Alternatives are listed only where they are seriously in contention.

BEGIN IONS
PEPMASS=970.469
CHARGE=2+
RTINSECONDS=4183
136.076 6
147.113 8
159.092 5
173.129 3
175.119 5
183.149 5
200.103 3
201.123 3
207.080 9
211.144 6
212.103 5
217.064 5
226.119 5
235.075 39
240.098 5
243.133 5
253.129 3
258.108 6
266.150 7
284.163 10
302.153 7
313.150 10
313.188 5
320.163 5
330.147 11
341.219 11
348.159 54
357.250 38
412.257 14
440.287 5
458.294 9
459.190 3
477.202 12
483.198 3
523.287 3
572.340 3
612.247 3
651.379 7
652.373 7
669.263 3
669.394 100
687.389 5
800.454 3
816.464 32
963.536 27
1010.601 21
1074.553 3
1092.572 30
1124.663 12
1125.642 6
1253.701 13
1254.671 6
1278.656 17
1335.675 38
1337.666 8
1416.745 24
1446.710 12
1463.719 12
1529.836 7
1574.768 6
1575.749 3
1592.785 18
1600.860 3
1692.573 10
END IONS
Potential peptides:
1. M[Oxidation]SIEQGWEFFPNTPIK (prob. 99%)
Calculated mass: 1938.9186 Da
Matched intensity: 75%
Residues whose order the peaks leave open: M1-S2, P14-I15
Fragment ions: 147.113 is y1 | 357.250 is y3 | 458.294 is y4 | 572.340 is y5 | 669.394 is y6 | 816.464 is y7 | 963.536 is y8 | 1092.572 is y9 | 1278.656 is y10 | 1335.675 is y11 | 1463.719 is y12 | 1592.785 is y13 | 235.075 is b2 | 348.159 is b3 | 477.202 is b4 | 440.287 is y4-18 | 651.379 is y6-18 | 652.373 is y6-17 | 1074.553 is y9-18 | 1446.710 is y12-17 | 1574.768 is y13-18 | 1575.749 is y13-17 | 217.064 is b2-18 | 284.163 is b3-64 | 330.147 is b3-18 | 459.190 is b4-18 | 207.080 is a2 | 320.163 is a3 | 173.129 is int SI-28 | 183.149 is int PI-28 | 201.123 is int SI | 211.144 is int PI | 212.103 is int PN | 240.098 is int EQ-18 | 243.133 is int IE | 258.108 is int EQ | 313.150 is int PNT | 523.287 is int PNTPI | 159.092 is immonium W

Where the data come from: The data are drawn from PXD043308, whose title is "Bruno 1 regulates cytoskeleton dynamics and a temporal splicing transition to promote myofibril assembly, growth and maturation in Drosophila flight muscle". The origin of the sample is Drosophila melanogaster. Sample details: material: flight muscle. The protease used was trypsin. The fragmentation method was HCD, and the measurements were made on Q Exactive HF.